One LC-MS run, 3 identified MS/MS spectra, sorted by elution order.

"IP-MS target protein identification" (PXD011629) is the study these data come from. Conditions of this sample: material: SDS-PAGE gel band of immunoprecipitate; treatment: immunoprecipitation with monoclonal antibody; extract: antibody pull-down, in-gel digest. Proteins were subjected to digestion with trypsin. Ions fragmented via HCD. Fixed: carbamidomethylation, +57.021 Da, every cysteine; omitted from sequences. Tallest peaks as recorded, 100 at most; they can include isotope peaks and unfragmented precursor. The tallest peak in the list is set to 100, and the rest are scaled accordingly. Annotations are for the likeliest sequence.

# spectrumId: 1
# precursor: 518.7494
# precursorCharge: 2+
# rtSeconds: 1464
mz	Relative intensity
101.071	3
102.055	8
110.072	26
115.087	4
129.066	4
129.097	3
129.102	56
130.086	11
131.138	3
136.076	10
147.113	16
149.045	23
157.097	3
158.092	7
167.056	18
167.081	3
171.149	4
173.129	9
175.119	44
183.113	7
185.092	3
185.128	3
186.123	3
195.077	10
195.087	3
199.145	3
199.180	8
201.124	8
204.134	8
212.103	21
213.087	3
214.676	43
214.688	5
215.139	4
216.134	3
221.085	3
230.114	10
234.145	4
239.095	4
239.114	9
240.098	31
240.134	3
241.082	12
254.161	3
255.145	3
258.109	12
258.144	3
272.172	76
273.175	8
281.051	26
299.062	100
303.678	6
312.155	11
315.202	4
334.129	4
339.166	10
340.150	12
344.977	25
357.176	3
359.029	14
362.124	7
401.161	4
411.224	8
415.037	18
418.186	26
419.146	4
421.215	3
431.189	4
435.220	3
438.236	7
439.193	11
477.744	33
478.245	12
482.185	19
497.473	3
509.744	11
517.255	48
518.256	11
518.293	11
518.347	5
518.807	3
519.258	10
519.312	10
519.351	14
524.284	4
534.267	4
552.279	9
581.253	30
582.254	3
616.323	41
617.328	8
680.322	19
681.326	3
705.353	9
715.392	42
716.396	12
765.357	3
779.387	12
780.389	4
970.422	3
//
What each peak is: 101.071 is a_1, 102.055 is imm E, 158.092 is y_1-NH3, 175.119 is y_1, 230.114 is a_2, 240.098 is b_2-H2O, 241.082 is b_2-NH3, 258.109 is b_2, 339.166 is b_3-H2O, 340.150 is b_3-NH3, 357.176 is b_3, 418.186 is y_3-CH4SO, 438.236 is b_4-H2O, 482.185 is y_3, 509.744 is p-H2O²⁺, 517.255 is y_4-CH4SO, 518.256 is y_4-CH4SO isotope, 581.253 is y_4, 582.254 is y_4 isotope, 616.323 is y_5-CH4SO, 617.328 is y_5-CH4SO isotope, 680.322 is y_5, 681.326 is y_5 isotope, 715.392 is y_6-CH4SO, 716.396 is y_6-CH4SO isotope, 779.387 is y_6, 780.389 is y_6 isotope
Interpretation: QEVVVCM(ox)R
Estimated probability: 99%
Runners-up: none
Mods: oxidation on M7
Elemental formula: C41H73N13O14S2
Error: +0.1 ppm
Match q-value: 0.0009
Residues the ladder does not order: Q1-E2, C6-M7

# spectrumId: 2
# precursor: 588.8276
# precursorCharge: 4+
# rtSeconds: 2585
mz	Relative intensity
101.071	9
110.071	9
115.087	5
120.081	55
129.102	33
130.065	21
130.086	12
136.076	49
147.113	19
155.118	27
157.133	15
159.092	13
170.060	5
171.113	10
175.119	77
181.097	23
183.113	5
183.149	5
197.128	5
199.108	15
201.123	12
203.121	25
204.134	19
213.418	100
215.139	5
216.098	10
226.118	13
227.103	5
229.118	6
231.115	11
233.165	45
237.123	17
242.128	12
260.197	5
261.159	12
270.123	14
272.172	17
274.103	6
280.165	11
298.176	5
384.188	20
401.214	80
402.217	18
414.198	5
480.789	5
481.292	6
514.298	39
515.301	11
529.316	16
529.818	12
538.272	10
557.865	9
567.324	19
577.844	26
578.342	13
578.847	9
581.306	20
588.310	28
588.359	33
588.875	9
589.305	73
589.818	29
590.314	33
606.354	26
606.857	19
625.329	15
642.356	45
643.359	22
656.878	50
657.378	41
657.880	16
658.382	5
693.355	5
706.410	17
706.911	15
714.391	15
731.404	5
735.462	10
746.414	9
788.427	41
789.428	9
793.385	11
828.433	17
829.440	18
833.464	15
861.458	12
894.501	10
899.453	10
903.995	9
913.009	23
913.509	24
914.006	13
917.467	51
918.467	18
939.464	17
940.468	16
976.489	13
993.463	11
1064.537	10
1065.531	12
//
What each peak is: 101.071 is imm Q, 175.119 is y_1, 203.121 is a_2, 231.115 is b_2, 480.789 is y_8²⁺, 481.292 is y_8²⁺ isotope, 529.316 is y_9²⁺, 529.818 is y_9²⁺ isotope, 577.844 is y_10²⁺, 578.342 is y_10²⁺ isotope, 578.847 is y_10²⁺ 2nd isotope, 606.354 is y_11²⁺, 606.857 is y_11²⁺ isotope, 625.329 is b_6, 656.878 is y_12²⁺, 657.378 is y_12²⁺ isotope, 657.880 is y_12²⁺ 2nd isotope, 658.382 is y_12²⁺ 3rd isotope, 706.410 is y_13²⁺, 706.911 is y_13²⁺ isotope, 735.462 is y_6, 903.995 is y_17-H2O²⁺, 913.009 is y_17²⁺, 913.509 is y_17²⁺ isotope, 914.006 is y_17²⁺ 2nd isotope
Interpretation: VMPTVPTSQVTGPPPQPPPIRR
Estimated probability: 99%
Runners-up: none
Mods: none
Elemental formula: C105H174N30O29S
Error: +1.2 ppm
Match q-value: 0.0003
Protein's organism: Homo sapiens
Residues the ladder does not order: V1-M2, P3-V5, T7-Q9, P15-Q16, P17-R21

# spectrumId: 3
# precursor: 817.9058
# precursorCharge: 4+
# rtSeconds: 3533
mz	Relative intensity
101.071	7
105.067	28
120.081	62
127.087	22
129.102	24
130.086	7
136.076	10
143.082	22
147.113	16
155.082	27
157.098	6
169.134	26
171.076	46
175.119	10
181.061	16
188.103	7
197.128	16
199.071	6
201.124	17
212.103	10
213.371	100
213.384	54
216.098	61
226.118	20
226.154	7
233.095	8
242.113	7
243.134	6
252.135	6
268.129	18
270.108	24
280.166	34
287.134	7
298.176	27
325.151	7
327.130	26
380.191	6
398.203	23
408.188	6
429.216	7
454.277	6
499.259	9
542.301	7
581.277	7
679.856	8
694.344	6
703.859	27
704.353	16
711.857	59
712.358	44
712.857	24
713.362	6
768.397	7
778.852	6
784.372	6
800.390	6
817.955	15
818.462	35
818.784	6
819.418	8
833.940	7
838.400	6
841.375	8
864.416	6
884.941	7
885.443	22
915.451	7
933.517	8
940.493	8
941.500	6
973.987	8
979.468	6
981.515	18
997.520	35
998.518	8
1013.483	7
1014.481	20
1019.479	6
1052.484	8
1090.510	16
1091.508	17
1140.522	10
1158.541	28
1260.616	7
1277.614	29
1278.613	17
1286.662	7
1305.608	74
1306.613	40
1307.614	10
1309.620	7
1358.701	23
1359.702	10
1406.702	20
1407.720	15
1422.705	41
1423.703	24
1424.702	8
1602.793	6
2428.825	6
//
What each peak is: 101.071 is imm Q, 120.081 is imm F, 129.102 is y_1-H2O, 130.086 is y_1-NH3, 147.113 is y_1, 188.103 is a_2, 199.071 is b_2-NH3, 216.098 is b_2, 270.108 is b_3-NH3, 280.166 is internal-PVT-H2O, 287.134 is b_3, 298.176 is internal-PVT, 327.130 is internal-PGDG, 429.216 is internal-PVTM, 454.277 is y_4, 499.259 is y_9²⁺, 542.301 is internal-PVTML, 679.856 is y_14-CH4SO²⁺, 711.857 is y_14²⁺, 712.358 is y_14²⁺ isotope, 712.857 is y_14²⁺ 2nd isotope, 713.362 is y_14²⁺ 3rd isotope, 768.397 is y_15²⁺, 885.443 is b_8, 915.451 is b_17-NH3²⁺, 933.517 is y_9-CH4SO, 940.493 is y_8, 941.500 is y_8 isotope, 973.987 is y_19-NH3²⁺, 997.520 is y_9, 998.518 is y_9 isotope, 1014.481 is b_9, 1140.522 is b_11-H2O, 1158.541 is b_11, 1277.614 is a_12, 1278.613 is a_12 isotope, 1305.608 is b_12, 1306.613 is b_12 isotope, 1307.614 is b_12 2nd isotope, 1358.701 is y_14-CH4SO, 1359.702 is y_14-CH4SO isotope, 1422.705 is y_14, 1423.703 is y_14 isotope, 1424.702 is y_14 2nd isotope, 1602.793 is b_15
Interpretation: SQAEDVRVEGSFPVTMLPGDGVGPELM(ox)HAVK
Estimated probability: 90%
Runners-up: none
Mods: oxidation on M27
Elemental formula: C141H226N38O47S2
Error: +1.1 ppm
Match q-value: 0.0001
Protein's organism: Homo sapiens
Residues the ladder does not order: S1-Q2, E4-V8, G10-S11, P13-T15, P18-V22, P24-M27, H28-V30